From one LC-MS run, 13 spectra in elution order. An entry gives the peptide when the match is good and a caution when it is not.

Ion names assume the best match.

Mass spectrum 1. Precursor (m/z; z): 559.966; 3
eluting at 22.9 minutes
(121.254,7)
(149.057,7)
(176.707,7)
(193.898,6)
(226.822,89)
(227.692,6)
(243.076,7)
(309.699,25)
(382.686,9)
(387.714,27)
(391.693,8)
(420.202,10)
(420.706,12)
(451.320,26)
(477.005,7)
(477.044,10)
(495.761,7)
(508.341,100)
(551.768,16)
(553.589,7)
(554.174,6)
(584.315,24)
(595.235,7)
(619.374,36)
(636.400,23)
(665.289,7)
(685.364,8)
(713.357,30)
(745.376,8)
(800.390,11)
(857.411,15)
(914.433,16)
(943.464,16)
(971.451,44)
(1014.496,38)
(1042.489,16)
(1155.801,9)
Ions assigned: [(451.320, "y1 +K[+304.2071]"), (508.341, "y2 +G"), (636.400, "y3 +Q"), (584.315, "b6"), (713.357, "b7 +E"), (800.390, "b8 +S"), (857.411, "b9 +G"), (914.433, "b10 +G"), (971.451, "b11 +G"), (1042.489, "b12 +A"), (619.374, "y3-NH3"), (391.693, "b8-H2O 2+"), (420.202, "b9-H2O 2+"), (685.364, "a7"), (943.464, "a11"), (1014.496, "a12")]
Peptide: RPSSGVESGGGAQGK[+304.2071], 0.99
PTMs: a TMTpro tag on K15
Protein: Uncharacterized protein (Bd3839, Q6MGT3)

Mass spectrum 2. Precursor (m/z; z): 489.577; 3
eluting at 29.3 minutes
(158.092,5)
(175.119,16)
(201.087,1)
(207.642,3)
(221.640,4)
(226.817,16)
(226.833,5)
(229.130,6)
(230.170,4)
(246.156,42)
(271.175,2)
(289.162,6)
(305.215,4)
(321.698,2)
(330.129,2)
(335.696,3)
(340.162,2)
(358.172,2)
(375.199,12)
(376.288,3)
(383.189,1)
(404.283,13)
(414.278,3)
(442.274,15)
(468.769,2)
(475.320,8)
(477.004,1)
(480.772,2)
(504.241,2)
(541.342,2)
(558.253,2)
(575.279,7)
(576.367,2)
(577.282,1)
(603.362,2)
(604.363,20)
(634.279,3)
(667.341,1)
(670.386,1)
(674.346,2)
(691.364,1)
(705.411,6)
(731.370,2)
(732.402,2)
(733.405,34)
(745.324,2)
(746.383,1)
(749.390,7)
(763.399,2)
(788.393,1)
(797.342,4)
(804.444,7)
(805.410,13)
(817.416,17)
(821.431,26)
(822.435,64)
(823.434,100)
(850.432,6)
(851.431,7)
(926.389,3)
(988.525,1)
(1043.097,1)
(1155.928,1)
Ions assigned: [(175.119, "y1 +R"), (289.162, "y2 +N"), (634.279, "y5 +ETD"), (797.342, "y6 +Y"), (926.389, "y7 +E"), (442.274, "b1 +[+304.2071]-H"), (221.640, "b1 2+"), (541.342, "b2 +V"), (271.175, "b2 2+"), (670.386, "b3 +E"), (335.696, "b3 2+"), (158.092, "y1-NH3"), (414.278, "a1"), (305.215, "whole tag")]
Peptide: [+304.2071]-HVEYETDNR, 0.65

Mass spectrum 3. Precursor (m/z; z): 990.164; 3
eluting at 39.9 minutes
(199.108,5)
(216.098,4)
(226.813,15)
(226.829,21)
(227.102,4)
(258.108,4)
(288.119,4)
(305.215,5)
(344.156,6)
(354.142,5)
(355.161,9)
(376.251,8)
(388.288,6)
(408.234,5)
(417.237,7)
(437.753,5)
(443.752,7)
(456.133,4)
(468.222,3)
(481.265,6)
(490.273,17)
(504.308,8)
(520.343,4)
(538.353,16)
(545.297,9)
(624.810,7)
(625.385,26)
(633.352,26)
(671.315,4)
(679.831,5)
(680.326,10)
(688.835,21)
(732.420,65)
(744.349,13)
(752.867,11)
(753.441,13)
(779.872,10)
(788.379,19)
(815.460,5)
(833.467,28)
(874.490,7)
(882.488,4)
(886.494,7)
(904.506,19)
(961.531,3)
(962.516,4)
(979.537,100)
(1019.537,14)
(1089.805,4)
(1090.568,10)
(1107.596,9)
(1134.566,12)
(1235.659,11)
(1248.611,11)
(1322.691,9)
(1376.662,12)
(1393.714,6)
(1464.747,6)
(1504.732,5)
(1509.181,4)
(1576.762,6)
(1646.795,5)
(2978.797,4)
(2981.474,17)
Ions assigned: [(538.353, "y2 +K[+304.2071]S"), (625.385, "y3 +S"), (753.441, "y4 +Q"), (882.488, "y5 +E"), (979.537, "y6 +P"), (490.273, "y6 2+"), (1107.596, "y7 +Q"), (1235.659, "y9 +GA"), (1322.691, "y10 +S"), (1393.714, "y11 +A"), (1464.747, "y12 +A"), (376.251, "b1 +[+304.2071]-A"), (504.308, "b2 +Q"), (633.352, "b3 +E"), (732.420, "b4 +V"), (833.467, "b5 +T"), (904.506, "b6 +A"), (1019.537, "b7 +D"), (1134.566, "b8 +N[+0.9840]"), (1248.611, "b9 +N"), (1376.662, "b10 +Q"), (1504.732, "b11 +Q"), (1646.795, "b13 +AA"), (520.343, "y2-H2O"), (961.531, "y6-H2O"), (962.516, "y6-NH3"), (481.265, "y6-H2O 2+"), (1090.568, "y7-NH3"), (545.297, "y7-H2O 2+"), (815.460, "b5-H2O"), (886.494, "b6-H2O"), (199.108, "internal PE-CO"), (216.098, "internal QS"), (227.102, "internal PE"), (258.108, "internal QE"), (288.119, "internal TAD"), (344.156, "internal SGAQ"), (355.161, "internal QPE"), (874.490, "internal PEQSK[+304.2071]"), (305.215, "whole tag")]
Peptide: [+304.2071]-AQEVTADN[+0.9840]NQQAASGAQPEQSK[+304.2071]S, 0.95; else [+304.2071]-AQEVTADNN[+0.9840]QQAASGAQPEQSK[+304.2071]S, 0.05
PTMs: a TMTpro tag on the N-terminus, deamidation on N8 and a TMTpro tag on K22

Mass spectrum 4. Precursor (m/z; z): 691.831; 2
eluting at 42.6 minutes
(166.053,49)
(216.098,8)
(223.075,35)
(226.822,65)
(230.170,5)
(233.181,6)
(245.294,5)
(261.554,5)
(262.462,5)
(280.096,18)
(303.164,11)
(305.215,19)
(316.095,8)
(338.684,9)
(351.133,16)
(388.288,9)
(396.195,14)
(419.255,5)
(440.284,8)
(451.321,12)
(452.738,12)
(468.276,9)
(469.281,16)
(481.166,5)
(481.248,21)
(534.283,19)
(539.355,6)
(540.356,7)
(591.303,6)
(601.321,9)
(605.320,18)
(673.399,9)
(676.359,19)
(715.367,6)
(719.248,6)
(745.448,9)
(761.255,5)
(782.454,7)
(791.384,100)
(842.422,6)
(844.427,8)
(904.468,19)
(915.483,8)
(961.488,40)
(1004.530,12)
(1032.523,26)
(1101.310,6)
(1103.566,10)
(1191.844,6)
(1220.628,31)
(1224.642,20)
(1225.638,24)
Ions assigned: [(166.053, "y1 +M[+15.9949]"), (223.075, "y2 +G"), (280.096, "y3 +G"), (351.133, "y4 +A"), (419.255, "b1 +[+304.2071]-N"), (534.283, "b2 +D"), (605.320, "b3 +A"), (676.359, "b4 +A"), (791.384, "b5 +D"), (904.468, "b6 +L"), (961.488, "b7 +G"), (1032.523, "b8 +A"), (1103.566, "b9 +A"), (216.098, "y3-CH4SO"), (1004.530, "a8"), (305.215, "whole tag")]
Peptide: [+304.2071]-NDAADLGAAGGM[+15.9949], 0.99
PTMs: a TMTpro tag on the N-terminus and oxidation on M12
Peptide ends: one end was not made by the enzyme

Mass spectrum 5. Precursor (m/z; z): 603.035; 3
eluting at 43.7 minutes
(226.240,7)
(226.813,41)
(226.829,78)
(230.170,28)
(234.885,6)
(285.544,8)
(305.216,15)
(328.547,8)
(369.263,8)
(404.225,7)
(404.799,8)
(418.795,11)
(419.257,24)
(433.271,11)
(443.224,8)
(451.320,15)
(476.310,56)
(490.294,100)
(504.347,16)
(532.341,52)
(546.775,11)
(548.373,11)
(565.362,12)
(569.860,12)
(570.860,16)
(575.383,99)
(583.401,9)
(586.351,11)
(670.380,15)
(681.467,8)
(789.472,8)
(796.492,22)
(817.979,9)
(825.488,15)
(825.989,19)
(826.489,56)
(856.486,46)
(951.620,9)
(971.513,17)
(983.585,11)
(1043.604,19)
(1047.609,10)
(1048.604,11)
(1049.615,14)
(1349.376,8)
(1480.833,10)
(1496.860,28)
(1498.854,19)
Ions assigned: [(451.320, "y1 +K[+304.2071]"), (565.362, "y2 +N"), (856.486, "y5 +GYA"), (971.513, "y6 +N[+0.9840]"), (369.263, "b1 2+ +[+304.2071]-K[+304.2071]"), (418.795, "b2 2+ +V"), (951.620, "b3 +N[+0.9840]"), (476.310, "b3 2+"), (586.351, "b5 2+ +GY"), (670.380, "b7-NH3 2+"), (305.216, "whole tag")]
Peptide: [+304.2071]-K[+304.2071]VN[+0.9840]GYANK[+304.2071], 0.99
PTMs: a TMTpro tag on the N-terminus, a TMTpro tag on K1, deamidation on N3 and a TMTpro tag on K8

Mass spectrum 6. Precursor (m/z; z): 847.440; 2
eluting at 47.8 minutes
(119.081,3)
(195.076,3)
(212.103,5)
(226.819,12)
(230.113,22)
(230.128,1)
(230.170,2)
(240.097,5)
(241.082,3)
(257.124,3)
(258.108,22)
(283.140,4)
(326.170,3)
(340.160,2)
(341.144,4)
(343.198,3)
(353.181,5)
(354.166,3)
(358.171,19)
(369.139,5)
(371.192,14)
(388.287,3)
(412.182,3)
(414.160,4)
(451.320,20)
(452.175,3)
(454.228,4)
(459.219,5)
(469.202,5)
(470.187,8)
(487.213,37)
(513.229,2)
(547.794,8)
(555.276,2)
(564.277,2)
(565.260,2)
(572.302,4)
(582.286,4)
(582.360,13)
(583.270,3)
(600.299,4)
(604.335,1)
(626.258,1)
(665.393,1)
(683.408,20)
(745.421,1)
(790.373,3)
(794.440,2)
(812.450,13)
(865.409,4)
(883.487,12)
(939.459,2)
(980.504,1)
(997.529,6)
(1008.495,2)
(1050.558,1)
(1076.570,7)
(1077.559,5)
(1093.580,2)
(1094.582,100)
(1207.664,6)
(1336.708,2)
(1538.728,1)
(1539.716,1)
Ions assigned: [(451.320, "y1 +K[+304.2071]"), (582.360, "y2 +M"), (683.408, "y3 +T"), (812.450, "y4 +E"), (883.487, "y5 +A"), (997.529, "y6 +N"), (1094.582, "y7 +P"), (547.794, "y7 2+"), (1207.664, "y8 +I"), (604.335, "y8 2+"), (1336.708, "y9 +E"), (230.113, "b2 +TQ"), (358.171, "b3 +Q"), (487.213, "b4 +E"), (600.299, "b5 +I"), (665.393, "y3-H2O"), (794.440, "y4-H2O"), (980.504, "y6-NH3"), (1076.570, "y7-H2O"), (1077.559, "y7-NH3"), (212.103, "b2-H2O"), (340.160, "b3-H2O"), (341.144, "b3-NH3"), (469.202, "b4-H2O"), (470.187, "b4-NH3"), (582.286, "b5-H2O"), (583.270, "b5-NH3"), (865.409, "b8-NH3"), (459.219, "a4"), (572.302, "a5"), (240.097, "internal QE-H2O"), (257.124, "internal QQ"), (258.108, "internal QE"), (283.140, "internal PNA"), (353.181, "internal QEI-H2O"), (371.192, "internal QEI"), (412.182, "internal PNAE"), (454.228, "internal EIPN"), (513.229, "internal PNAET")]
Peptide: TQQEIPNAETMK[+304.2071], 0.99
PTMs: a TMTpro tag on K12

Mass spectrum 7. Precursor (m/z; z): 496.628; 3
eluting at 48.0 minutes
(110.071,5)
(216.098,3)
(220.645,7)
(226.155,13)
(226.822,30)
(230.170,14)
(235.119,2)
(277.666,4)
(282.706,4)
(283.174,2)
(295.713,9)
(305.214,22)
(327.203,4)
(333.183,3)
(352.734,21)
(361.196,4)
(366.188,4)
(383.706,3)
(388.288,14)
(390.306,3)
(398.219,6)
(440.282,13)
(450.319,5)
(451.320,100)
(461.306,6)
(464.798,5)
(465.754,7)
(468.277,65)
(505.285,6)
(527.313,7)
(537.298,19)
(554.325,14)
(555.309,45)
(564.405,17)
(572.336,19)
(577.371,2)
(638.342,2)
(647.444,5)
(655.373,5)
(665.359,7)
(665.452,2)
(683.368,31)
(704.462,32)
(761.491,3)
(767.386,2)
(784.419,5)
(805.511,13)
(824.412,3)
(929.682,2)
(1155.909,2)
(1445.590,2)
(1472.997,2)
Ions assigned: [(451.320, "y1 +K[+304.2071]"), (564.405, "y2 +L"), (282.706, "y2 2+"), (647.444, "y3 +T[-18.0106]"), (704.462, "y4 +G"), (352.734, "y4 2+"), (805.511, "y5 +T"), (468.277, "b1 +[+304.2071]-Y"), (555.309, "b2 +S"), (683.368, "b3 +Q"), (784.419, "b4 +T"), (537.298, "b2-H2O"), (665.359, "b3-H2O"), (767.386, "b4-NH3"), (824.412, "b5-NH3"), (440.282, "a1"), (527.313, "a2"), (655.373, "a3"), (216.098, "internal SQ"), (305.214, "whole tag")]
Peptide: [+304.2071]-YSQTGT[-18.0106]LK[+304.2071], 0.85
PTMs: a TMTpro tag on the N-terminus, dehydration on T6 and a TMTpro tag on K8

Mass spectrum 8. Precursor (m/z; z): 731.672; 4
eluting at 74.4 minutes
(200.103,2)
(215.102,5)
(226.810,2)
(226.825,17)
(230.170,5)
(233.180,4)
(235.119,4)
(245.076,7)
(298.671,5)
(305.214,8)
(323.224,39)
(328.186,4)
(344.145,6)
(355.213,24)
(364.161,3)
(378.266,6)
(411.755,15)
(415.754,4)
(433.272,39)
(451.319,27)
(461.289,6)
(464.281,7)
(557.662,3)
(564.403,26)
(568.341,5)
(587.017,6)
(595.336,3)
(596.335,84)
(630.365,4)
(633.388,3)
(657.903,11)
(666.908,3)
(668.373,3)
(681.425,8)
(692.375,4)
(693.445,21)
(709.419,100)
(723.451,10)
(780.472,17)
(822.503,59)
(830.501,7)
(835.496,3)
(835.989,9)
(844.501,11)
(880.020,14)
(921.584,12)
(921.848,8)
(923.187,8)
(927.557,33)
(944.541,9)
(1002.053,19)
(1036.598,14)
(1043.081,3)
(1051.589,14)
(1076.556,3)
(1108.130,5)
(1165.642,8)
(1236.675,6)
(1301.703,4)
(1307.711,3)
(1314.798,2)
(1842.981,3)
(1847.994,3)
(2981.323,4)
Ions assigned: [(451.319, "y1 +K[+304.2071]"), (564.403, "y2 +L"), (693.445, "y3 +E"), (433.272, "y5 2+ +TA"), (1051.589, "y15 2+"), (1108.130, "y16 2+ +I"), (1236.675, "y18 2+ +TR"), (709.419, "b3 +[+304.2071]-FTR"), (355.213, "b3 2+"), (822.503, "b4 +I"), (411.755, "b4 2+"), (1043.081, "y15-NH3 2+"), (681.425, "a3"), (305.214, "whole tag")]
Peptide: [+304.2071]-FTRIDRLPPYVFNITAELK[+304.2071] and a sodium ion in place of a proton (+21.982 Da), position not fixed by the fragments, 0.40

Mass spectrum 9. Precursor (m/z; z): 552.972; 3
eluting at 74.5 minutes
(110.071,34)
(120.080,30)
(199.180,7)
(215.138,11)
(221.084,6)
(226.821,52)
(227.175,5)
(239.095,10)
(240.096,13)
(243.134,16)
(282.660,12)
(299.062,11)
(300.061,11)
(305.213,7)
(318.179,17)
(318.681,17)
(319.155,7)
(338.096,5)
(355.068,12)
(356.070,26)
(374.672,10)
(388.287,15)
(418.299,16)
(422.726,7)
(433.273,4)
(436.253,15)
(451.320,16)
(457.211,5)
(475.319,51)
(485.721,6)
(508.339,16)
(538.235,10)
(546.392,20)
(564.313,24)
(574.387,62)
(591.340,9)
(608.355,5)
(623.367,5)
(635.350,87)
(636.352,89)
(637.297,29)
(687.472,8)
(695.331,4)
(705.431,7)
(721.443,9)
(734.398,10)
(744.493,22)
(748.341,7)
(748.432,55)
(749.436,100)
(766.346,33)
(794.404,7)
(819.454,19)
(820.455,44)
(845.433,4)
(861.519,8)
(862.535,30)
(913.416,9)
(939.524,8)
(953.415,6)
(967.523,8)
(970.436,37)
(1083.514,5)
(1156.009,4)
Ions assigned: [(538.235, "y4"), (637.297, "y5 +V"), (319.155, "y5 2+"), (766.346, "y6 +E"), (913.416, "y7 +F"), (457.211, "y7 2+"), (970.436, "y8 +G"), (485.721, "y8 2+"), (1083.514, "y9 +L"), (418.299, "b1 +[+304.2071]-L"), (475.319, "b2 +G"), (574.387, "b3 +V"), (687.472, "b4 +L"), (744.493, "b5 +G"), (748.341, "y6-H2O"), (374.672, "y6-H2O 2+"), (953.415, "y8-NH3"), (546.392, "a3"), (318.179, "internal LGF"), (110.071, "H immonium"), (120.080, "F immonium"), (305.213, "whole tag")]
Peptide: [+304.2071]-LGVLGFEVD[-18.0106]HER, 0.60; else [+304.2071]-LGVLGFEVDHE[-18.0106]R, 0.25

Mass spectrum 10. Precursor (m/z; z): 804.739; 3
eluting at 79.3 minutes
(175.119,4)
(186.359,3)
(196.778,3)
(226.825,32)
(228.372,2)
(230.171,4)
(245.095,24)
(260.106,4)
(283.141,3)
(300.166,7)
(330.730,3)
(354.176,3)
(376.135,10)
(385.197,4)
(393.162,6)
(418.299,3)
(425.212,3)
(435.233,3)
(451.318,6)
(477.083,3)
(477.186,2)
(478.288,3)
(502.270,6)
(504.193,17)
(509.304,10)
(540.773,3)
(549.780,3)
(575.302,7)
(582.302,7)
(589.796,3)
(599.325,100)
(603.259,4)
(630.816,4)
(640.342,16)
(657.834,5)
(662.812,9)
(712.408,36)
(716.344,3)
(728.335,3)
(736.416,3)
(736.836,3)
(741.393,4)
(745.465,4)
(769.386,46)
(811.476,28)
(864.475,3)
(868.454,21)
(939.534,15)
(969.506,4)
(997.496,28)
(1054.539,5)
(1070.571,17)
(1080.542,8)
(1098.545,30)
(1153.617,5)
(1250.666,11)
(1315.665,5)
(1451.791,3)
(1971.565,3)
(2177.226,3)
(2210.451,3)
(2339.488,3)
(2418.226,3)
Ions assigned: [(175.119, "y1 +R"), (502.270, "y6"), (599.325, "y7 +P"), (300.166, "y7 2+"), (712.408, "y8 +I"), (811.476, "y9 +V"), (939.534, "y10 +Q"), (1070.571, "y11 +M"), (657.834, "y13 2+ +PM[+15.9949]"), (509.304, "b2 +[+304.2071]-GF"), (640.342, "b3 +M"), (769.386, "b4 +E"), (868.454, "b5 +V"), (997.496, "b6 +E"), (1098.545, "b7 +T"), (582.302, "y7-NH3"), (1153.617, "y12-CH4SO"), (1250.666, "y13-CH4SO"), (1080.542, "b7-H2O"), (741.393, "a4"), (969.506, "a6"), (245.095, "internal PM[+15.9949]"), (260.106, "internal MQ"), (283.141, "internal PGGA"), (354.176, "internal PGGAA"), (376.135, "internal PM[+15.9949]M"), (425.212, "internal PGGAAA"), (504.193, "internal PM[+15.9949]MQ"), (603.259, "internal PM[+15.9949]MQV"), (716.344, "internal PM[+15.9949]MQVI")]
Peptide: [+304.2071]-GFMEVETPM[+15.9949]MQVIPGGAAAR, 0.90; else [+304.2071]-GFMEVETP[+15.9949]MMQVIPGGAAAR, 0.05
PTMs: a TMTpro tag on the N-terminus and oxidation on M9

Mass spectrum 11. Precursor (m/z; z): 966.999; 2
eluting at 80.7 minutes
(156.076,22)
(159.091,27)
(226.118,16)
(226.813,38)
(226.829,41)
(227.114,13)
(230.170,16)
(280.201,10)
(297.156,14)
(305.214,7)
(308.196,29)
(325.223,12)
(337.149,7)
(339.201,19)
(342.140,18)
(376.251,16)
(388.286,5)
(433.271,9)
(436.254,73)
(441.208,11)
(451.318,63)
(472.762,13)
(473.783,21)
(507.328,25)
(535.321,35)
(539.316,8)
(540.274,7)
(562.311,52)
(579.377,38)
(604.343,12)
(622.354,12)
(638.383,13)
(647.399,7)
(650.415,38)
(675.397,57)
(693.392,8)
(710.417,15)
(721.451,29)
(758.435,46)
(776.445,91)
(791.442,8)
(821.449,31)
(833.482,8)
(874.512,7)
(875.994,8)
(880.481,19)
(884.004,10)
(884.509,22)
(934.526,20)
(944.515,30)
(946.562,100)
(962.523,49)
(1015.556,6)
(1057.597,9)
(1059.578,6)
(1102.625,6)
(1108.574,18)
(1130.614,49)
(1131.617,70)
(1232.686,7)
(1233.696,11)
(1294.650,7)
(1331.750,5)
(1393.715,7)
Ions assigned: [(156.076, "y1 +H"), (227.114, "y2 +A"), (342.140, "y3 +N[+0.9840]"), (441.208, "y4 +V"), (540.274, "y5 +V"), (539.316, "b2 +[+304.2071]-YA"), (638.383, "b3 +V"), (880.481, "b6 +GQG"), (1108.574, "b8 +PM"), (1294.650, "b9 +W"), (1393.715, "b10 +V"), (159.091, "W immonium"), (305.214, "whole tag")]
Peptide: [+304.2071]-YAVGQGPMWVVVN[+0.9840]AH, 0.90
PTMs: a TMTpro tag on the N-terminus and deamidation on N13

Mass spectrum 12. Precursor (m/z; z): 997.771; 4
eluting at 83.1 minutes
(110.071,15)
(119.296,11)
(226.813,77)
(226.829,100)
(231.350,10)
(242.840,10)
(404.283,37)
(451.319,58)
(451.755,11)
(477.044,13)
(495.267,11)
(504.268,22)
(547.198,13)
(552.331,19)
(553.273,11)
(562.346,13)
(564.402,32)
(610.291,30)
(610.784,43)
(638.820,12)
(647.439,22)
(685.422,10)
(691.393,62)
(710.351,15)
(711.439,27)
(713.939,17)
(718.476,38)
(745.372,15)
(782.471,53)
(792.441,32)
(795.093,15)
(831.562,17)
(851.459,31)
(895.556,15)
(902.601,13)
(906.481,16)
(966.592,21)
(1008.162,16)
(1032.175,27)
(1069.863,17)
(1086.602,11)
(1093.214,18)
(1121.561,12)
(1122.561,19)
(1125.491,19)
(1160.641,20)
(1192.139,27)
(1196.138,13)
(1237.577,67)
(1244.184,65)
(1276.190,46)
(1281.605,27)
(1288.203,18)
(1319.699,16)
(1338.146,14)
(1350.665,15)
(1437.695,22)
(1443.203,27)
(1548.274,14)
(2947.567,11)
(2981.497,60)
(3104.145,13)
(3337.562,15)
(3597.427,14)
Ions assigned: [(451.319, "y1 +K[+304.2071]"), (564.402, "y2 +L"), (711.439, "y3 +M[+15.9949]"), (782.471, "y4 +A"), (895.556, "y5 +L"), (966.592, "y6 +A"), (552.331, "y7 2+ +H"), (713.939, "y10 2+ +IPL"), (1192.139, "y18 2+"), (795.093, "y18 3+"), (1276.190, "y20 2+ +PA"), (1319.699, "y21 2+ +S"), (2981.497, "y24 +DDL"), (404.283, "b1 +[+304.2071]-V"), (562.346, "b3 +TG"), (691.393, "b4 +E"), (792.441, "b5 +T"), (906.481, "b6 +N"), (1122.561, "b8 +TD"), (1237.577, "b9 +D"), (1350.665, "b10 +L"), (1437.695, "b11 +S"), (1281.605, "b21 2+"), (1338.146, "b22 2+ +I"), (1443.203, "b24 2+ +PL"), (1008.162, "b25 3+ +H"), (1093.214, "b28 3+ +ALA"), (647.439, "y3-CH4SO"), (718.476, "y4-CH4SO"), (831.562, "y5-CH4SO"), (902.601, "y6-CH4SO"), (1244.184, "y20-CH4SO 2+"), (110.071, "H immonium")]
Peptide: [+304.2071]-VTGETNTDDLSPAPDAW[+31.9898]SRPDIPLHALAM[+15.9949]LK[+304.2071], 0.80

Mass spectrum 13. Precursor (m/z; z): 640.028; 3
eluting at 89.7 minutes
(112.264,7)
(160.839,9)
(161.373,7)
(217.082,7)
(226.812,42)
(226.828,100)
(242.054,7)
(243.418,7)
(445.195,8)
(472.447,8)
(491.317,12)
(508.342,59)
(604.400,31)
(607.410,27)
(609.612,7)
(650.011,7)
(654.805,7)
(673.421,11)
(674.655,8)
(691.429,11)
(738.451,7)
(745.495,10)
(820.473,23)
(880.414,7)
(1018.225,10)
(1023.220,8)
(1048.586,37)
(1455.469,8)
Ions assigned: [(508.342, "y2 +GK[+304.2071]"), (607.410, "y3 +V"), (738.451, "y4 +M"), (491.317, "b2 +[+304.2071]-SV"), (604.400, "b3 +L"), (691.429, "b4 +S"), (820.473, "b5 +E"), (1048.586, "b7 +LD"), (673.421, "b4-H2O"), (217.082, "internal SE"), (445.195, "internal SELD")]
Peptide: [+304.2071]-SVLSELDMMVGK[+304.2071] at M+1, 0.99
PTMs: a TMTpro tag on the N-terminus and a TMTpro tag on K12

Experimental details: Digestion protease: trypsin. The experiment used Orbitrap Fusion Lumos as its mass spectrometer.